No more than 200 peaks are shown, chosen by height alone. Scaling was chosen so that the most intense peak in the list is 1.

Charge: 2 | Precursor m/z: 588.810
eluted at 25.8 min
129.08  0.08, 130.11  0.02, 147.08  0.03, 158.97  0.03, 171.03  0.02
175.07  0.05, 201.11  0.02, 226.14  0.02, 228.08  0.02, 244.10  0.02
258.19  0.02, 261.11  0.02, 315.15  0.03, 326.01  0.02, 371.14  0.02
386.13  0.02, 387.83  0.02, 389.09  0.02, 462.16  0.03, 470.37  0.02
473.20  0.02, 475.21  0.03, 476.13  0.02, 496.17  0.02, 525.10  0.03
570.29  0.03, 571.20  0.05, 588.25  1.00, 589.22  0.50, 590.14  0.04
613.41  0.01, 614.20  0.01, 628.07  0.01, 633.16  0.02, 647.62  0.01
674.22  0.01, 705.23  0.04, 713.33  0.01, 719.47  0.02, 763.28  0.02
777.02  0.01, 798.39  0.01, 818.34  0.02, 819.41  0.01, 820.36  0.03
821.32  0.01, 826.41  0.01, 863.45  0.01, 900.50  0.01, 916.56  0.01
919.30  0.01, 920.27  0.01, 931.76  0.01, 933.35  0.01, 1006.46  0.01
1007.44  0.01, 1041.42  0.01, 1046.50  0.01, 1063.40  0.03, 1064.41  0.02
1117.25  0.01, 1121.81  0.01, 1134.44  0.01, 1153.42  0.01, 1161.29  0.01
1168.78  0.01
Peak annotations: 147.08 y1; 261.11 y2; 475.21 y4; 705.23 y6; 818.34 y7; 919.30 y8; 1006.46 y9; 1063.40 y10; 171.03 b2; 258.19 b3; 129.08 y1-H2O; 244.10 y2-NH3; 674.22 a7; 819.41 y7 isotope; 1007.44 y9 isotope; 1064.41 y10 isotope
Potential peptides:
  IGSTIDDTINK (confidence 0.99)
PTMs: none
Molecular formula: C49H85N13O20
Backbone bonds with an ion: 8 of 10
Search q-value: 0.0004
Residues the ladder does not order: T8-I9

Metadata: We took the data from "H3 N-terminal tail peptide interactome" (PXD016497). The sample originates from Xenopus laevis. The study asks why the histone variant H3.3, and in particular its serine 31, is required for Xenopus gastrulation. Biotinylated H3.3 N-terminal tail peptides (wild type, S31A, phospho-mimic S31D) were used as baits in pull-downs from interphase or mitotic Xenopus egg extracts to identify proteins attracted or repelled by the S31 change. Experimental condition: material: egg extract; extract: biotinylated H3.3 N-terminal tail peptide pull-down, streptavidin beads. Protease: trypsin. Measured on Orbitrap Fusion (HCD). Fragments were measured at unit resolution, so match them within 0.5 m/z.